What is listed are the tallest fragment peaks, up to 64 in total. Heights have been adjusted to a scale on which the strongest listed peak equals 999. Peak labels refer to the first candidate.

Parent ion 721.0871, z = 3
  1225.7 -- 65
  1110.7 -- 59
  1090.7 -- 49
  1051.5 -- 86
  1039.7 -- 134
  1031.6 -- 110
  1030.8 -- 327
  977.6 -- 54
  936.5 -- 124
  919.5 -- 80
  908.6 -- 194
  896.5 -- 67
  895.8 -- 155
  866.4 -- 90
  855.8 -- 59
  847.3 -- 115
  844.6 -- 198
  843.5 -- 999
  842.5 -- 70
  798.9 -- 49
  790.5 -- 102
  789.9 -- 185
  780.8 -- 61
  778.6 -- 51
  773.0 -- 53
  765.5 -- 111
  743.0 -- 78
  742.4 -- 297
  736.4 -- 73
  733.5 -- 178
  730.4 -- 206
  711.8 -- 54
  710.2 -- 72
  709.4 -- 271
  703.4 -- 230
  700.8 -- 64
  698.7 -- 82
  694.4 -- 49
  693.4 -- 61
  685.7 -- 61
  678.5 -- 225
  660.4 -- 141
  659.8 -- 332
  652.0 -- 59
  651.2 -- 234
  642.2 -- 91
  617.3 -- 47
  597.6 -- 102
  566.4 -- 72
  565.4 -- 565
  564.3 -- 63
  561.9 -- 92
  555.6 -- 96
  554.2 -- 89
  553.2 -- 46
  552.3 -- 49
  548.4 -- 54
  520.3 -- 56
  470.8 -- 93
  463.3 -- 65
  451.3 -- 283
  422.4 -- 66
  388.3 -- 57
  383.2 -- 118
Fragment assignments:
| m/z | ion |
|---|---|
| 451.3 | y1 +K[+304.2071] |
| 565.4 | y2 +N |
| 678.5 | y3 +L |
| 765.5 | y4 +S |
| 383.2 | y4^2 |
| 936.5 | y6 +GN |
| 1051.5 | y7 +N[+0.9840] |
| 561.9 | y8^2 +A |
| 659.8 | y10^2 +PV |
| 773.0 | y12^2 +LL |
| 463.3 | b2 +[+304.2071]-AS |
| 617.3 | b4 +PG |
| 730.4 | b5 +L |
| 843.5 | b6 +L |
| 470.8 | b7^2 +P |
| 1039.7 | b8 +V |
| 520.3 | b8^2 |
| 1110.7 | b9 +A |
| 1225.7 | b10 +N[+0.9840] |
| 642.2 | b11^2 +G |
| 698.7 | b12^2 +N |
| 742.4 | b13^2 +S |
| 798.9 | b14^2 +L |
| 548.4 | y2-NH3 |
| 919.5 | y6-NH3 |
| 733.5 | b13-H2O^2 |
| 566.4 | y2 M+1 |
| 844.6 | b6 M+1 |
Call: [+304.2071]-ASPGLLPVAN[+0.9840]GNSLNK[+304.2071]
Estimated confidence: firm, 99%
PTMs: a TMTpro tag on the N-terminus, deamidation on N10 and a TMTpro tag on K16
Theoretical neutral mass: 2160.2400 Da
Explained intensity: 57%
Cleavages seen: 13 of 15
Source protein: Myocyte-specific enhancer factor 2D (MEF2D, Q14814)
Location: 230-245

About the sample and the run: Sample: Homo sapiens. Recorded for this sample: strain: HEK293; material: streptavidin pulldown of cell lysate; extract: biotinylated proteins (BASU proximity labelling, streptavidin enrichment); mixed conditions: ZIKV sfRNA-BoxB or control RNA motif, Zika virus or mock infection. The peptides result from digestion with trypsin. The peptide ions were fragmented by CID; the mass spectrometer was Q Exactive HF. Fragment m/z values are accurate only to about 0.5.